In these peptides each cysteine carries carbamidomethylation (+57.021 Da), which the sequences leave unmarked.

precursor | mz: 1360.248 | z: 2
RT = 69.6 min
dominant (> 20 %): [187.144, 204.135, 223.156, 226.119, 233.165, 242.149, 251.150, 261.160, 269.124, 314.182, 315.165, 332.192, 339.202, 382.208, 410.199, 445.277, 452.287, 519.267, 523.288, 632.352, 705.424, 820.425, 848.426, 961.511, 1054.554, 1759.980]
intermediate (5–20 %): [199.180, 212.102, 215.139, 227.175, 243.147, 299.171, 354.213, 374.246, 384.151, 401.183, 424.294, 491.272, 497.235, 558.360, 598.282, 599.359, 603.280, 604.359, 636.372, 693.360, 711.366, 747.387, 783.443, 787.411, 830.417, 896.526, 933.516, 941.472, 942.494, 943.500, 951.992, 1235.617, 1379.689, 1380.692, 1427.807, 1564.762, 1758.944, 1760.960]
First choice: TIDPNGLHLPSFSPSPQLIFIIQGK
ID confidence: 0.99
Modifications: none
Elemental formula: C127H199N31O35
Bond coverage: 12 of 24
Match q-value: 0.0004
Interpreted peaks: a2 (187.144) | y2 (204.135) | b2 (215.139) | int. PNG (269.124) | int. IQG (299.171) | y3-H2O (314.182) | y3-NH3 (315.165) | y3 (332.192) | int. PQL (339.202) | int. LIF (374.246) | int. PNGL (382.208) | int. DPNG (384.151) | y4 (445.277) | int. PQLI (452.287) | int. PNGLH (519.267) | int. PSPQL (523.288) | y5 (558.360) | b6 (598.282) | int. PQLIF (599.359) | int. PSFSPS (603.280) | int. PNGLHL (632.352) | int. PSPQLI (636.372) | b7-H2O (693.360) | y6 (705.424) | b7 (711.366) | a8 (820.425) | b8-H2O (830.417) | b8 (848.426) | a9 (933.516) | b18-H2O^2 (942.494) | b9-H2O (943.500) | b9 (961.511) | b13 (1379.689) | b13+i (1380.692) | y13 (1427.807)

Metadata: Proteins were cut into peptides with trypsin. Fragmentation was done with HCD.